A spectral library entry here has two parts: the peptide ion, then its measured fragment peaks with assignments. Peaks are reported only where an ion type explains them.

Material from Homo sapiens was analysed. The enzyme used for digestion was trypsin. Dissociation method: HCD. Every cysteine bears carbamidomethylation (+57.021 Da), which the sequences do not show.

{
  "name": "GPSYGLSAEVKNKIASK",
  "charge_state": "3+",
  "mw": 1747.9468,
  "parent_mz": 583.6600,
  "mz_values": [127.087,129.103,130.087,136.077,147.114,155.082,167.081,185.094,224.103,234.146,242.115,305.183,308.124,418.268,564.651,577.656,587.846,644.388,660.402,663.890,672.899,745.920,754.430,788.497,788.940,797.946,1016.613],
  "intensity_values": [45,14,3,9,10,39,2,2,4,10,24,13,9,4,27,6,28,11,11,9,75,5,46,10,10,100,8],
  "label": ["a2","y1-H2O","y1-NH3","imm(Y)","y1","b2","int PS-H2O","int PS","b3-H2O","y2","b3","y3","int SYG","y4","y16^3","precursor-H2O^3","y11^2","y12^2","y6","y13-H2O^2","y13^2","y14-NH3^2","y14^2","y7","y15-H2O^2","y15^2","y9"]
}
ID confidence: strong, 90%